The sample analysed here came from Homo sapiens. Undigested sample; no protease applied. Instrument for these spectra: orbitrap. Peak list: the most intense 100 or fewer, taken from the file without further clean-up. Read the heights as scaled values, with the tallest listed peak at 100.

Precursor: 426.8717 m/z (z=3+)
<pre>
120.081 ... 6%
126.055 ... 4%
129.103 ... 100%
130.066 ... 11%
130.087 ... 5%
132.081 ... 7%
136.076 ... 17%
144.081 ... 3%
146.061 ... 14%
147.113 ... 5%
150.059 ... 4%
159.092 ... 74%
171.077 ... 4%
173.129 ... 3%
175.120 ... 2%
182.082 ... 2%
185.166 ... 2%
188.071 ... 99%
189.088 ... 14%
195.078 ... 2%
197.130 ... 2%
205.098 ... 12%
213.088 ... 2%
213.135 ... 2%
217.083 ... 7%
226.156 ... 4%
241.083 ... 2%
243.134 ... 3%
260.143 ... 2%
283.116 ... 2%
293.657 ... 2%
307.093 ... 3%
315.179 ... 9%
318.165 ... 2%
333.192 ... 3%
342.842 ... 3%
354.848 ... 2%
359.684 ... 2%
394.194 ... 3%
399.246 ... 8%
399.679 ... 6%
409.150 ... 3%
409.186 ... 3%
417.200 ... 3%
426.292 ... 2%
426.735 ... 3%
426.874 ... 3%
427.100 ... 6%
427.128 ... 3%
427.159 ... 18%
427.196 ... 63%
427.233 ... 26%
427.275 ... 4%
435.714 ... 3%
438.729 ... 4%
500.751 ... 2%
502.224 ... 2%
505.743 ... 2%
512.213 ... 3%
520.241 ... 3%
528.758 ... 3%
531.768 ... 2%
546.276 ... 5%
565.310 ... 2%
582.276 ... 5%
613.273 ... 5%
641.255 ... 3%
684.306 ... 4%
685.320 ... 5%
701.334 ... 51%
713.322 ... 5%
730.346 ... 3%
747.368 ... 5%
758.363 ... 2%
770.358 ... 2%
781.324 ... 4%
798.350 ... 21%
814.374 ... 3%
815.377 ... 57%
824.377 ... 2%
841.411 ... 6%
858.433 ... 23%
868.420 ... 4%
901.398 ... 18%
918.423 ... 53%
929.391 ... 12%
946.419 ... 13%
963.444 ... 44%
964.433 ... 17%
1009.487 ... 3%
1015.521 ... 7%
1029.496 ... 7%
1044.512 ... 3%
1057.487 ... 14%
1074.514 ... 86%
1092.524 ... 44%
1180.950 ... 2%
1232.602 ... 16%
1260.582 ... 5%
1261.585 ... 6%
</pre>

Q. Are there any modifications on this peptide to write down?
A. None.

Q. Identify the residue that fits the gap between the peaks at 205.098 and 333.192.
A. The residue matching the gap of 128.094 is lysine (K), residue mass 128.095.

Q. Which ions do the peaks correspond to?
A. 205.098 y1+ +W, 333.192 y2+ +K, 531.768 y8++, 354.848 y8+++, 217.083 b2+ +SE, 293.657 b5++ +GRR, 701.334 b6+ +D, 815.377 b7+ +N, 946.419 b8+ +M, 1074.514 b9+ +K, 1044.512 y8-H2O+, 684.306 b6-NH3+, 798.350 b7-NH3+, 399.679 b7-NH3++, 929.391 b8-NH3+, 1057.487 b9-NH3+, 528.758 b9-H2O++, 189.088 a2+, 918.423 a8+, 426.874 parent+++, 159.092 immonium W

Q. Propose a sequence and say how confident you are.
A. SEGRRDNMKW [near certain]